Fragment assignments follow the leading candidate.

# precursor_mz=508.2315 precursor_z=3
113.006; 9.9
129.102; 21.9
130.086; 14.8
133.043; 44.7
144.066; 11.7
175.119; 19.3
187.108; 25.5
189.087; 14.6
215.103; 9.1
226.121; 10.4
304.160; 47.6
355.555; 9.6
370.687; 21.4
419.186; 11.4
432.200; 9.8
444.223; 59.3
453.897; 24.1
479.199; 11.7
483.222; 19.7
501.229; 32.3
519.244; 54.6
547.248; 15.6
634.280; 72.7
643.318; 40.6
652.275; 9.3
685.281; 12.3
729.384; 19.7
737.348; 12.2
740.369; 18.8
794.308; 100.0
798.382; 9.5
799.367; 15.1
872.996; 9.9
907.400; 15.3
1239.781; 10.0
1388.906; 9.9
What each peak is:
133.043,immonium C(cam)
175.119,y1
189.087,internal ST
226.121,b2-18
304.160,y2
419.186,y3
432.200,b4
501.229,b5-18
519.244,b5
547.248,y4
634.280,y5
729.384,b7
794.308,y6
907.400,y7
Rank 1: DKSTSPLC(cam)SQDER
Confidence in the match: secure
Modified residues: carbamidomethylation on C8; Mass error: -0.2 ppm; Explained intensity: 55%; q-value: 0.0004; Source protein: Mitochondrial COX1 translation regulator PET309 (PET309, P32522); Location: 33-45; Organism: Saccharomyces cerevisiae; Order not shown by the fragments: D1-T4

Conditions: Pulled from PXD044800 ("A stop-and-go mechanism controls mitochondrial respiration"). The origin of the sample is Saccharomyces cerevisiae. Recorded for this sample: material: mitochondria. Proteolysis was carried out with trypsin. Instrument: Orbitrap Exploris 480.